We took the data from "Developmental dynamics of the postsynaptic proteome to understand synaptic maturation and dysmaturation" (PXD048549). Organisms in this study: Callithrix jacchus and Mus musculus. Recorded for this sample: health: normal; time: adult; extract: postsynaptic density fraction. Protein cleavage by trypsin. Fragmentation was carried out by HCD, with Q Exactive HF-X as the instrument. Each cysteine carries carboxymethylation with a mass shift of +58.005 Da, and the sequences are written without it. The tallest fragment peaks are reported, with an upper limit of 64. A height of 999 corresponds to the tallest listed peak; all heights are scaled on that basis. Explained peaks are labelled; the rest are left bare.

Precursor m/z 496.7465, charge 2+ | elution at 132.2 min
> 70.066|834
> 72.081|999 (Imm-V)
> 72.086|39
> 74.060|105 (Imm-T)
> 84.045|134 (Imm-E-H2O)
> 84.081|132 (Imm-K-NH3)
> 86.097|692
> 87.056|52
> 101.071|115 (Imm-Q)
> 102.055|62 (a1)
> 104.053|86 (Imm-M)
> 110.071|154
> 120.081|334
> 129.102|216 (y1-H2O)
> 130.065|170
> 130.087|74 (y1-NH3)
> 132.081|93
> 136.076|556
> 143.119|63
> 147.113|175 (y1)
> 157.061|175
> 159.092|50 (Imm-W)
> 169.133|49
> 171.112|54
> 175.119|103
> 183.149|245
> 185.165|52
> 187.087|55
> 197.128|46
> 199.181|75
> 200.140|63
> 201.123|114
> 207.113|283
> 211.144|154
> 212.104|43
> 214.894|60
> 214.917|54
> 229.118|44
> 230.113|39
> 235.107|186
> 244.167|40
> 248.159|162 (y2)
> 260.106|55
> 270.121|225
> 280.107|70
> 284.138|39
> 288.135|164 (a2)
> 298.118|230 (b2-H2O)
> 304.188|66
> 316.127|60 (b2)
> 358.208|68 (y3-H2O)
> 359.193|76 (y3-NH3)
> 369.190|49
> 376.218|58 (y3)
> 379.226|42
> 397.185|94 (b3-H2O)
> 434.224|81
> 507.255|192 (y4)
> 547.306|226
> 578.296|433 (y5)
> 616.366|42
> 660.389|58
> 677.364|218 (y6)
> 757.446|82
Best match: EWVAMQTK (near certain, 99%)
Formula: C44H69N11O13S
Theoretical neutral mass: 991.4797 Da
Precursor error: -1.3 ppm
Explained intensity: 40%
Cleavages seen: 6 of 7
Measured neutral mass: 991.478 Da